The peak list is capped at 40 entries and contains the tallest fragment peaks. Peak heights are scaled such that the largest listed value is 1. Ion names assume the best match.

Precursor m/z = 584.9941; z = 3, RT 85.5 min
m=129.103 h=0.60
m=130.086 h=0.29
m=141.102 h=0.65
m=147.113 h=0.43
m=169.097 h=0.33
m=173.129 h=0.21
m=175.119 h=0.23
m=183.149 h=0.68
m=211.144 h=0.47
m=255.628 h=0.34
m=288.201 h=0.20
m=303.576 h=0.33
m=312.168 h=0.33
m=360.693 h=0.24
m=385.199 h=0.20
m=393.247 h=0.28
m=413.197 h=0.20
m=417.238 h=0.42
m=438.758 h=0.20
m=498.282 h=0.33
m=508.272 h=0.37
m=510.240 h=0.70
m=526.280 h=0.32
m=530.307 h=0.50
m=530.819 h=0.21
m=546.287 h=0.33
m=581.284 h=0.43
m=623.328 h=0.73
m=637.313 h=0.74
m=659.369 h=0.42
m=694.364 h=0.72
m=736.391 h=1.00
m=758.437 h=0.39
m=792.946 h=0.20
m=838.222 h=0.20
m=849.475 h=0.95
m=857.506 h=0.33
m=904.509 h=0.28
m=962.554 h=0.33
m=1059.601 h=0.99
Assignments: 147.11 [y(1)] | 393.25 [y(3)] | 508.27 [y(4)] | 637.31 [y(5)] | 736.39 [y(6)] | 849.48 [y(7)] | 962.55 [y(8)] | 1059.60 [y(9)] | 530.31 [y(9)++] | 792.95 [y(14)++] | 169.10 [b(2)] | 581.28 [b(6)] | 694.36 [b(7)] | 904.51 [b(9)] | 129.10 [y(1)-H2O] | 130.09 [y(1)-NH3] | 141.10 [a(2)] | 183.15 [LP-CO internal] | 211.14 [LP internal] | 623.33 [PGFAHL internal]
Peptide call: APGFAHLPLIVEDFVK [secure, 99%]
Mods: none
Elemental formula: C85H129N19O21
Calculated monoisotopic mass: 1751.9610 Da
Precursor mass error: -0.3 ppm
Explained intensity: 64%
Bond coverage: 10 of 15
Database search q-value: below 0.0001
From protein: Glutamine amidotransferase-like class 1 domain-containing protein 1 (GATD1, Q29RZ1)
Order not fixed by the main ion series: A1-P2, G3-H6, F14-V15
Looks chimeric with: KLPVESIQVVLEELR (3+), giving 175.12 [y(1)] | 288.20 [y(2)] | 546.29 [y(4)] | 659.37 [y(5)] | 758.44 [y(6)] | 857.51 [y(7)]

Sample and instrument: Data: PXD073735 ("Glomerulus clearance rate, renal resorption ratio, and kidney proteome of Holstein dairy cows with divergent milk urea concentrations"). Species sampled: Bos taurus. The sample: strain: German Holstein; material: kidney cortex and medulla; medium: total mixed ration, 15% crude protein. Peptides were generated by digestion with trypsin. The spectra were recorded on Q Exactive HF.